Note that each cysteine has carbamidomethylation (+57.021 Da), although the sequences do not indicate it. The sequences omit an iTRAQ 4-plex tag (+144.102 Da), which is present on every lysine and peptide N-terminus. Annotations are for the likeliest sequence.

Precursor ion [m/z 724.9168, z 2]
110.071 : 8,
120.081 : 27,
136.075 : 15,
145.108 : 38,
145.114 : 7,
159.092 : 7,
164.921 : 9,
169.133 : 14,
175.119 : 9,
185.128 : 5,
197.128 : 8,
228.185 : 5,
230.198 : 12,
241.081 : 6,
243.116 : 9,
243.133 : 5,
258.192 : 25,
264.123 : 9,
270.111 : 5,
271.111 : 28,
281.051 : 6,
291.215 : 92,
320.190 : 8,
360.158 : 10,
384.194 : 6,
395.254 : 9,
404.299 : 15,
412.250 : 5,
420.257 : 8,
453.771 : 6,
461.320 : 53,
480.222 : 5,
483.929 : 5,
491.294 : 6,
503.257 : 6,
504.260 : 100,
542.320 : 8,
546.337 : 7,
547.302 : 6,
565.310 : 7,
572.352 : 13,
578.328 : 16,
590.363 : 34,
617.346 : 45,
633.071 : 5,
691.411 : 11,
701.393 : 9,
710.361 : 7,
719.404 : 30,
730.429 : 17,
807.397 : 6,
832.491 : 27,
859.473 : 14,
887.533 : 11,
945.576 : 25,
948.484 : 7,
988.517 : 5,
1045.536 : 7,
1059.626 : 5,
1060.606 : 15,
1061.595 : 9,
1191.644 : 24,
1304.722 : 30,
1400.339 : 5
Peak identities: 291.215 = y1 +K, 404.299 = y2 +L, 461.320 = y3 +G, 590.363 = y4 +E, 719.404 = y5 +E, 832.491 = y6 +L, 945.576 = y7 +L, 1060.606 = y8 +D, 1191.644 = y9 +M, 258.192 = b1 +L, 504.260 = b3 +MD, 617.346 = b4 +L, 730.429 = b5 +L, 859.473 = b6 +E, 988.517 = b7 +E, 1045.536 = b8 +G, 572.352 = y4-18, 701.393 = y5-18, 230.198 = a1, 243.133 = int. LE, 360.158 = int. MDL, 145.108 = intact tag
Best match: LMDLLEEGLK - very high
Elemental formula: C59[13C]6H113N13[15N]2O19S
Error: -0.6 ppm
Bond coverage: 9 of 9
From protein: Arginine--tRNA ligase, cytoplasmic (Rars1, Q9D0I9)

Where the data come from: The sample comes from Mus musculus. Recorded for this sample: material: sperm; itraq mix: Cmtm4 knockout and wild type. The protein sample was treated with trypsin for digestion. Mass spectrometer used: Q Exactive.